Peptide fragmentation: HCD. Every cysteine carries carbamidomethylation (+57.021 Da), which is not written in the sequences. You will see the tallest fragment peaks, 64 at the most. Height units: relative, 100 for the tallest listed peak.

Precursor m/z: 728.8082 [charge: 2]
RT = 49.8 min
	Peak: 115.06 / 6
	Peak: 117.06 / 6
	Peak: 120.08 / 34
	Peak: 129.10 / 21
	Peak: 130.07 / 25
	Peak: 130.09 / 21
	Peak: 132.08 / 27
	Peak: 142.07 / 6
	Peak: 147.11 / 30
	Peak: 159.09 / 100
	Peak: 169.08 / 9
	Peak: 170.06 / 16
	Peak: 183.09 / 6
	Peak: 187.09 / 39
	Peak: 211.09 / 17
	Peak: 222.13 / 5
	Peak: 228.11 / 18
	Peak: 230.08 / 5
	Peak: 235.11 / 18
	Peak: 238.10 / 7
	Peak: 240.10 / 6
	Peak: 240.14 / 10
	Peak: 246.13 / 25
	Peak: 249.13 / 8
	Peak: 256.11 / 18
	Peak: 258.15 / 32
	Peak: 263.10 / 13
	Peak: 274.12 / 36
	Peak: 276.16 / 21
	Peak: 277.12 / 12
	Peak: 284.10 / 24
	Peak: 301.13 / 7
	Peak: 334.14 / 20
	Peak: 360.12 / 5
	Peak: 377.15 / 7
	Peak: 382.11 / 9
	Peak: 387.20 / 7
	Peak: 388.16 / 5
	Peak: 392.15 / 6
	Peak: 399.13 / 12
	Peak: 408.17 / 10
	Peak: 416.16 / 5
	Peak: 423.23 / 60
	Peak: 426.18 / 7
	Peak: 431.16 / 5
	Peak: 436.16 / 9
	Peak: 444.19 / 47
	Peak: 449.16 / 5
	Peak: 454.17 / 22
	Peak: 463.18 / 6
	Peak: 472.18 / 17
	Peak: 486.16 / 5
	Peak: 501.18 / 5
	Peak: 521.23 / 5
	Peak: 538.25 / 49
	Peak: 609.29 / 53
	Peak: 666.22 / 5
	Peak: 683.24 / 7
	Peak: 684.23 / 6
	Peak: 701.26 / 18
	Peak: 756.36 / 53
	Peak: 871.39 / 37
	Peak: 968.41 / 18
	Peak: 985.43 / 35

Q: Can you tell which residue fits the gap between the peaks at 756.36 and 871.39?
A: Spacing 115.03 -> aspartate (D), residue mass 115.03.

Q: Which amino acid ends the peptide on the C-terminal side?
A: Lysine, symbol K.

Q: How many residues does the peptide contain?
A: Number of residues: 12.

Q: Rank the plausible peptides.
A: [Gln->pyro-Glu]-QSSWNDFADFEK (confident, 99%)

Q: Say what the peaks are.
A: W immonium 159.09 | y3 423.23 | y6 756.36 | y5 609.29 | y4 538.25 | a4 444.19 | y7 871.39 | int SW 274.12 | y8 985.43 | F immonium 120.08 | y2-H2O 258.15 | y1 147.11 | int SW-CO 246.13 | b4-H2O 454.17 | y2 276.16 | y1-NH3 130.09 | y1-H2O 129.10 | int DFA 334.14 | b6 701.26 | y8-NH3 968.41 | int SW-H2O 256.11 | int DF-CO 235.11 | b4 472.18 | int DF 263.10 | int FE 277.12 | int FE-CO 249.13 | int NDF 377.15 | int WN 301.13 | b6-NH3 684.23 | int DFE 392.15 | int ADFE 463.18 | int ND 230.08 | int WND 416.16 | y4-NH3 521.23 | int SWN 388.16

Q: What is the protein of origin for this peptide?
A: Polyunsaturated fatty acid 5-lipoxygenase (ALOX5, P09917), residues 199 to 210.

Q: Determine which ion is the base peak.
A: m/z: 159.09 | Ion: W immonium | Description: the immonium ion of tryptophan

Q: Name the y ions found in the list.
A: y1, y2, y3, y4, y5, y6, y7 and y8.